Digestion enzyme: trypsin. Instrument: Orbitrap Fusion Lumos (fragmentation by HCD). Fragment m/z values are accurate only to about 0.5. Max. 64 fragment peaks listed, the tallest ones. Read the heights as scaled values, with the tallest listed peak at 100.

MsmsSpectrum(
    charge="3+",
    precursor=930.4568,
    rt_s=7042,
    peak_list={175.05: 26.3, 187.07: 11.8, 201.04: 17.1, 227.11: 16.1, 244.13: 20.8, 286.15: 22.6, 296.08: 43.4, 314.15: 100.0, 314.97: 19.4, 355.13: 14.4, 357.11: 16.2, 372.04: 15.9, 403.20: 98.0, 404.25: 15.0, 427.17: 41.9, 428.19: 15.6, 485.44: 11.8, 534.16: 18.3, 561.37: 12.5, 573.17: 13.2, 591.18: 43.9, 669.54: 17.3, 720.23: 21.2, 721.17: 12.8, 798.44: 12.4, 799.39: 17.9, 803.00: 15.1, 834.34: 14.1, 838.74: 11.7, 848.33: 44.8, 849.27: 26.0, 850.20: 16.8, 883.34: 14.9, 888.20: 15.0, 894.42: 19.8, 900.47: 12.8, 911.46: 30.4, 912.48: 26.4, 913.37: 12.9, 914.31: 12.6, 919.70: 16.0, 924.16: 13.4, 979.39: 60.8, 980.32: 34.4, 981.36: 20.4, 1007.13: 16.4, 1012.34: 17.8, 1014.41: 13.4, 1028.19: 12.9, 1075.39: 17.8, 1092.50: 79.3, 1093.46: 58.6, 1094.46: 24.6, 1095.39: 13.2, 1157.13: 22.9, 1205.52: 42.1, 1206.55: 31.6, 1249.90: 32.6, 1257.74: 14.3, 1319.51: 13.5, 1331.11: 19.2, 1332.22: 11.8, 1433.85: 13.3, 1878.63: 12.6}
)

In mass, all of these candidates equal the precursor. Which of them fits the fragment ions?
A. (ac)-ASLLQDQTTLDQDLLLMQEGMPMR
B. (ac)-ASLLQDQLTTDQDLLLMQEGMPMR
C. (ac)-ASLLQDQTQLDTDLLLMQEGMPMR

B. How many b and y ions match? 16 for A, 19 for B and 15 for C.

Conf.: 99%
Peaks accounted for: 175.05 [y1]; 201.04 [b2]; 286.15 [a3]; 296.08 [b3-H2O or y5²⁺]; 314.15 [b3]; 403.20 [y3]; 404.25 [y3+i]; 427.17 [b4]; 428.19 [b4+i]; 534.16 [y4]; 573.17 [y5-H2O]; 591.18 [y5]; 720.23 [y6]; 721.17 [y6+i]; 798.44 [b7]; 838.74 [y14²⁺]; 848.33 [y7]; 849.27 [y7+i]; 894.42 [b8-NH3]; 911.46 [b8]; 979.39 [y8]; 980.32 [y8+i]; 1012.34 [b9]; 1075.39 [y9-NH3]; 1092.50 [y9]; 1093.46 [y9+i]; 1205.52 [y10]; 1206.55 [y10+i]